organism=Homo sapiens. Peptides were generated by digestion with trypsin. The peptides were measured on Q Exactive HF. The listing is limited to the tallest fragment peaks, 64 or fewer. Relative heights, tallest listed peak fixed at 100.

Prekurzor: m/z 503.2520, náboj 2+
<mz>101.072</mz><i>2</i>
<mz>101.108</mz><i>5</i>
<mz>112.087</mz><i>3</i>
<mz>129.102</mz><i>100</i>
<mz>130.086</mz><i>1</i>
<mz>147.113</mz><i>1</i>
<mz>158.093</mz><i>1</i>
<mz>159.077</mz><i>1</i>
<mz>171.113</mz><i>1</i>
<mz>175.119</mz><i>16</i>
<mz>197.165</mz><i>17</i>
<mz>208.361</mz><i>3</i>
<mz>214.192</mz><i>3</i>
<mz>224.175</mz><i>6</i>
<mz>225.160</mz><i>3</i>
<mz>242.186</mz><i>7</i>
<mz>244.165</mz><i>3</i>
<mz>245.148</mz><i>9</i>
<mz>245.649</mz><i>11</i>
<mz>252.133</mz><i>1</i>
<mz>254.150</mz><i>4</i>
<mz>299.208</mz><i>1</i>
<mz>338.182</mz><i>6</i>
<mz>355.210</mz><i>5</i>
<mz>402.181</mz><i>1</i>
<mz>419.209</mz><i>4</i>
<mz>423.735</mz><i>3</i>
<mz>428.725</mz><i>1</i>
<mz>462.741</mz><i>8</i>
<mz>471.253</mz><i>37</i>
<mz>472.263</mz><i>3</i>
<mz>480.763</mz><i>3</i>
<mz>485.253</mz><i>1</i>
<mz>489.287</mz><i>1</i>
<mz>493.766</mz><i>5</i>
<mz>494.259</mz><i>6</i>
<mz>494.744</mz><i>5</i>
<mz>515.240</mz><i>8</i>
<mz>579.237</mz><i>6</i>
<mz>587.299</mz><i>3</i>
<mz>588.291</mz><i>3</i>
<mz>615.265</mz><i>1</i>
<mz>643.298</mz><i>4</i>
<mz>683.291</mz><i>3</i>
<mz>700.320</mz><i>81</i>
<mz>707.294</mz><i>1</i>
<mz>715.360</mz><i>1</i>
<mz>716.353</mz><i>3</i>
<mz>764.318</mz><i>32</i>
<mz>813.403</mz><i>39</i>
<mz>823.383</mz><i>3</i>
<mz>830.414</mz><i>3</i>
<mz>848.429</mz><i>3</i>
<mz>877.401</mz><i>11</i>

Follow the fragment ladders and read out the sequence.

The precursor appears at m/z 503.2520 with charge 2+; its neutral mass is 1004.489 Da.

The y series goes from the C-terminus, and its starting value is water plus a proton (19.018):
y1 175.119: +156.101 = R
y3 419.209: +244.090 = perhaps M(+15.99) + P (order unknown)
y4 579.237: +160.028 = C(+57.02)
y5 707.294: +128.057 = Q
y6 764.318: +57.024 = G
y7 877.401: +113.083 = L/I
Delta (MH+ - last y): 128.10 = K

Starting from a proton (1.007), the b series reads from the N-terminus:
b2 242.186: +241.179 = perhaps K + L/I (order unknown)
b3 299.208: +57.022 = G
b5 587.299: +288.091 = perhaps C(+57.02) + Q (order unknown)
Remaining mass between the last b ion and MH+ - H2O: 400.19 = a gap of unknown composition

Together the steps give KLGQC[+57.0215](244.090 Da)R, with each open stretch written as its mass. L stands for leucine or isoleucine, which have the same mass.

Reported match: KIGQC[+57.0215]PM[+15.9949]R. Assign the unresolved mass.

Gap 244.090 -> PM[+15.9949] (244.088)
Calculated mass 1004.490 Da; observed 1004.489 Da.

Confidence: confident, 99%
Peak labels:
175.119 → y1
419.209 → y3
579.237 → y4
707.294 → y5
764.318 → y6
877.401 → y7
242.186 → b2
299.208 → b3
587.299 → b5
158.093 → y1-NH3
355.210 → y3-CH4SO
402.181 → y3-NH3
515.240 → y4-CH4SO
643.298 → y5-CH4SO
700.320 → y6-CH4SO
813.403 → y7-CH4SO
224.175 → b2-H2O
225.160 → b2-NH3
101.108 → a1
214.192 → a2
471.253 → parent-CH4SO^2
494.744 → parent-NH3^2
101.072 → immonium Q
112.087 → immonium R-NH3